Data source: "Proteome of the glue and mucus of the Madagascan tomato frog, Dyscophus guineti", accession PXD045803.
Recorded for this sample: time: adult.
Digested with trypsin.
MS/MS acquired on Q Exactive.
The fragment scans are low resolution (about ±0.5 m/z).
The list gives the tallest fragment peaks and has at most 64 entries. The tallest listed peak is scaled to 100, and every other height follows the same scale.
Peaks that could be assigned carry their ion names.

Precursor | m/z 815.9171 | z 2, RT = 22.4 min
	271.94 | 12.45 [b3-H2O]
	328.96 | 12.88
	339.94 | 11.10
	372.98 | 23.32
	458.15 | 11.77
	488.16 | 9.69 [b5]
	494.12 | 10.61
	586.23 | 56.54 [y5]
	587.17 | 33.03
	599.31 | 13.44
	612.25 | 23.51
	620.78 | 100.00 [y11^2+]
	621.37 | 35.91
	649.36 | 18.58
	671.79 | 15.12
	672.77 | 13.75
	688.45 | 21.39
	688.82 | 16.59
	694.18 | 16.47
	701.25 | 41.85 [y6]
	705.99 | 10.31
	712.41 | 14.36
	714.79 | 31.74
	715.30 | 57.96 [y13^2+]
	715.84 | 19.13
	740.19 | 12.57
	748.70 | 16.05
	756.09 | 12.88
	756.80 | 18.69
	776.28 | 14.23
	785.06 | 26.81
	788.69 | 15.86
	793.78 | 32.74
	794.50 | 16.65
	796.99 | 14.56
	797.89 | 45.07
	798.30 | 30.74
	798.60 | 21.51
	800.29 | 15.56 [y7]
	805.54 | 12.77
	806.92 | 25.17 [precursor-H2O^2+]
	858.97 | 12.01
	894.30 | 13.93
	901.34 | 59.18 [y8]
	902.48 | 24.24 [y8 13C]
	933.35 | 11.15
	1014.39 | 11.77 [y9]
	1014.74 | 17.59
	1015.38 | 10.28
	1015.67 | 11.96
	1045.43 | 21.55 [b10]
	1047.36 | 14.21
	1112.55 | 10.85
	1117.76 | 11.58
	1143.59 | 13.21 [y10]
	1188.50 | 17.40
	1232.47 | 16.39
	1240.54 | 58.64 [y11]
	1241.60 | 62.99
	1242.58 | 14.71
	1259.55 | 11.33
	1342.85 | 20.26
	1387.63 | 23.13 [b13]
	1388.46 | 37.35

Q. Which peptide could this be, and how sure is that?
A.
#1 TTSTPEITVDGERPK | 0.99

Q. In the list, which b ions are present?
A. b5, b10 and b13.